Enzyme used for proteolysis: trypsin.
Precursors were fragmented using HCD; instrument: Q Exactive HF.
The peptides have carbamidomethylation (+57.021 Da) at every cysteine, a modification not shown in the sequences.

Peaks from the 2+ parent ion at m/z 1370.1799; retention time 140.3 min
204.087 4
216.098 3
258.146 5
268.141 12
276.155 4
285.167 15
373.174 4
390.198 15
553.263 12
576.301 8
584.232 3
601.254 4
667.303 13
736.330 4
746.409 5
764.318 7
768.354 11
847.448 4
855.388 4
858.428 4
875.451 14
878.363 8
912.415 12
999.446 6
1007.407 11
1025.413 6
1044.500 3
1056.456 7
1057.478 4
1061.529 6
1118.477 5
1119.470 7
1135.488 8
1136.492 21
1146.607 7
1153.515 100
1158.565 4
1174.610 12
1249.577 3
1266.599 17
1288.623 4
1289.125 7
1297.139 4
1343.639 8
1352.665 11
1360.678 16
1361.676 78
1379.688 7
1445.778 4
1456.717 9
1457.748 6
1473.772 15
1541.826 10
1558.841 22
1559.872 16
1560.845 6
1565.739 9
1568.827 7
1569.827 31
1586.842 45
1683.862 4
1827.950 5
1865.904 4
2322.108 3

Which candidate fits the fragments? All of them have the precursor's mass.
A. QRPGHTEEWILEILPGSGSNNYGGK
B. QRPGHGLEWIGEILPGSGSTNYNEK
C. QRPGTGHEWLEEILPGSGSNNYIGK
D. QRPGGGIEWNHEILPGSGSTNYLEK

Answer: B
b and y ions matched in the spectrum: 4 for A, 24 for B, 2 for C and 3 for D.

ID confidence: very strong
Peaks accounted for: y11 = 1153.515 | parent-17^2+ = 1361.676 | b14 = 1586.842 | b14-17 = 1569.827 | y11-17 = 1136.492 | y12 = 1266.599 | b12 = 1360.678 | b13 = 1473.772 | b2 = 285.167 | y3 = 390.198 | b8 = 875.451 | y5 = 667.303 | b10 = 1174.610 | y8 = 912.415 | y4 = 553.263 | b2-17 = 268.141 | y6 = 768.354 | b13-17 = 1456.717 | y15 = 1565.739 | y11-18 = 1135.488 | b12-17 = 1343.639 | b5 = 576.301 | y10 = 1056.456 | b24-17^2+ iso1 = 1289.125 | y13 = 1379.688 | b14-18 = 1568.827 | y9 = 999.446 | b9 = 1061.529 | y2-18 = 258.146 | b7 = 746.409 | b17 = 1827.950 | b8-17 = 858.428 | y2 = 276.155 | b24^2+ = 1297.139 | y7 = 855.388 | y3-17 = 373.174 | b24-17^2+ = 1288.623 | y12-17 = 1249.577 | b9-17 = 1044.500 | internal TN = 216.098